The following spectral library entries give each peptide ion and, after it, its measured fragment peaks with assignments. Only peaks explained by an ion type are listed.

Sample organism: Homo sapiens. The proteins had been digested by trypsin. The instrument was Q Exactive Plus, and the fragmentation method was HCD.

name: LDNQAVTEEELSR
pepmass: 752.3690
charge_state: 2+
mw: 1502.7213
moz: [175.119, 243.108, 262.151, 314.144, 343.162, 429.171, 471.220, 504.273, 542.253, 633.317, 743.365, 743.855, 744.359, 762.360, 863.410, 962.475, 1033.516, 1161.573, 1275.615]
I: [144, 214, 59, 140, 65, 91, 157, 69, 158, 95, 206, 185, 202, 185, 999, 783, 740, 143, 91]
assignment: ["y1", "internal NQ", "y2", "internal NQA", "b3", "internal DNQA", "b4", "y4", "b5", "y5", "prec-H2O++", "prec-NH3++", "y6-H2O", "y6", "y7", "y8", "y9", "y10", "y11"]
Estimated confidence: firm